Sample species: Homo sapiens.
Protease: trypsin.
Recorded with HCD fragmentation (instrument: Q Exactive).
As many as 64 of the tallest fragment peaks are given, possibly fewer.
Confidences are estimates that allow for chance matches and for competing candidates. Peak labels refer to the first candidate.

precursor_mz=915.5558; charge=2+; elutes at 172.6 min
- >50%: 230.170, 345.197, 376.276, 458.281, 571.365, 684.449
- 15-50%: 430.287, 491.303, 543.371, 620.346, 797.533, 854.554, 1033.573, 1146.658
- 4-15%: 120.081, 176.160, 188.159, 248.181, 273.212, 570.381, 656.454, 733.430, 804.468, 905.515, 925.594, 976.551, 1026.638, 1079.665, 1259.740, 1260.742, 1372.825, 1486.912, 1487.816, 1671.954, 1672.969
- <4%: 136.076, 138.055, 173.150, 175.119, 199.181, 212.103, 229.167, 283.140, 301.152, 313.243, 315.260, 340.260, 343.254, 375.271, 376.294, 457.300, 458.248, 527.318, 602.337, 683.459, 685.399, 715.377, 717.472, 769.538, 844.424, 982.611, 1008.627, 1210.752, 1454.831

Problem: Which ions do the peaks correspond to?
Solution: 376.276 is y1 +K(+229.16), 491.303 is y2 +D, 620.346 is y3 +E, 733.430 is y4 +I, 804.468 is y5 +A, 905.515 is y6 +T, 976.551 is y7 +A, 1033.573 is y8 +G, 1146.658 is y9 +L, 1259.740 is y10 +L, 1372.825 is y11 +I, 345.197 is b1 +(+229.16)-D, 458.281 is b2 +L, 571.365 is b3 +I, 684.449 is b4 +L, 797.533 is b5 +L, 854.554 is b6 +G, 925.594 is b7 +A, 1026.638 is b8 +T, 1210.752 is b10 +AI, 1454.831 is b12 +ED, 602.337 is y3-H2O, 1008.627 is b8-H2O, 1079.665 is b9-H2O, 430.287 is a2, 543.371 is a3, 656.454 is a4, 769.538 is a5, 301.152 is int. GATA, 340.260 is int. LIL, 230.170 is tag ion, 1260.742 is y10 M+1

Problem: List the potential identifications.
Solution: (+229.16)-DLILLGATAIEDK(+229.16) (confidence 99%)

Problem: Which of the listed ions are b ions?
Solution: b1, b2, b3, b4, b5, b6, b7, b8, b10 and b12.